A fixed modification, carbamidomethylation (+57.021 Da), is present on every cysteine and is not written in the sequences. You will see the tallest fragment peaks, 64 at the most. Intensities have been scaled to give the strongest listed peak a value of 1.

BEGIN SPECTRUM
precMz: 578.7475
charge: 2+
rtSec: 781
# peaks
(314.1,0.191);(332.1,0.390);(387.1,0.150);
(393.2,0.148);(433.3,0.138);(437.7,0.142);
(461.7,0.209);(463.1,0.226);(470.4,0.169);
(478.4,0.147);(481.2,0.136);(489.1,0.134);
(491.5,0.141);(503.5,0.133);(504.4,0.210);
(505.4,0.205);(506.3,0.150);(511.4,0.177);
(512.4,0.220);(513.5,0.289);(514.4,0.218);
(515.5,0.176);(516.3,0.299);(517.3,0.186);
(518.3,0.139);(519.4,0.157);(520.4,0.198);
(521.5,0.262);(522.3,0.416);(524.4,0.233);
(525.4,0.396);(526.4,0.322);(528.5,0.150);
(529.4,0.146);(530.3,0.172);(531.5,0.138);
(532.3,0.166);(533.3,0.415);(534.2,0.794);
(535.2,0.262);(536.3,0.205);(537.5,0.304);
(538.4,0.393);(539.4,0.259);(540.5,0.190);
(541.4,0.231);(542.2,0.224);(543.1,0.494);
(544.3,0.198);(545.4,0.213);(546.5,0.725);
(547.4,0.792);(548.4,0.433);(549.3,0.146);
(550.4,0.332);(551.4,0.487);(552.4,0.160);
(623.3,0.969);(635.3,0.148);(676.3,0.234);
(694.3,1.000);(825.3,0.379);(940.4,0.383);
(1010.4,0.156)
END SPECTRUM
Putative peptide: DTDMATEM(ox)VK
Assignment confidence: firm
Modifications: oxidation on M8; Monoisotopic mass: 1155.4788 Da; Error: +1.4 ppm; Intensity explained: 32%; Cleavages seen: 7 of 9; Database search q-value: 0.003; Precursor neutral mass: 1155.480 Da
Fragment matches: 393.2 [y3], 522.3 [y4], 623.3 [y5], 694.3 [y6], 825.3 [y7], 940.4 [y8], 332.1 [b3], 463.1 [b4], 534.2 [b5], 635.3 [b6], 1010.4 [b9], 676.3 [y6-H2O], 314.1 [b3-H2O], 535.2 [b5 isotope]

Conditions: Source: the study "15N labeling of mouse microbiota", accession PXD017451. Experimental condition: organism: Mus musculus gut microbiota; material: stool; treatment: 15N-labelled diet; mixture: labelled sample plus unlabelled day 0 reference. Peptides were produced with trypsin as the protease. Note that the data were acquired on LTQ Orbitrap Elite with CID fragmentation. The fragment scans are low resolution (about ±0.5 m/z).